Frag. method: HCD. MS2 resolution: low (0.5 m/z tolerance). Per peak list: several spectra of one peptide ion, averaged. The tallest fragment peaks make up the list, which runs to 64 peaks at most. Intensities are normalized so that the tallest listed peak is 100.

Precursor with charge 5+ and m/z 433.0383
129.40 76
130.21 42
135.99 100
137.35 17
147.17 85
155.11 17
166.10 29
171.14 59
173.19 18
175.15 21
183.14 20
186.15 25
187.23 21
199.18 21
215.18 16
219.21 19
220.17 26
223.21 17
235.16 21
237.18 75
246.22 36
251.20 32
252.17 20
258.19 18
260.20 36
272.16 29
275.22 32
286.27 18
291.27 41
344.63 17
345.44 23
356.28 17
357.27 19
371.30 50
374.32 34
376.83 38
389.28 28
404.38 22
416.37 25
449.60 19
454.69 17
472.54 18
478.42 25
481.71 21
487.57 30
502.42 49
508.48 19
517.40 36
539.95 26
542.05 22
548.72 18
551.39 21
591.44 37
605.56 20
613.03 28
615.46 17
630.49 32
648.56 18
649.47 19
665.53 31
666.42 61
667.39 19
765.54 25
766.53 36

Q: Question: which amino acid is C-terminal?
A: K = lysine.

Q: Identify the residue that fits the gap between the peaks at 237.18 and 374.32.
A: Spacing 137.14 -> histidine (H), residue mass 137.06.

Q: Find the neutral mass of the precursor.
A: Neutral mass = 5 × (m/z − 1.00728) = 2160.155 Da.

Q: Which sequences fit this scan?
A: {"VHHLLNHTSGLHNALGDVVK": 0.99}

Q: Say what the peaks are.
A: 147.17: y1; 219.21: b2-H2O; 237.18: b2; 246.22: y2; 345.44: y3; 356.28: b3-H2O or y10+++; 374.32: b3; 517.40: y5; 605.56: y12++ or b11++; 630.49: y6; 766.53: b14++

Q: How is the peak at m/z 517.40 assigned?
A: m/z 517.40, ion y5, the last 5 residues (GDVVK), charge 1+.

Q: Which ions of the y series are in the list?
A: y1, y2, y3, y5 and y6.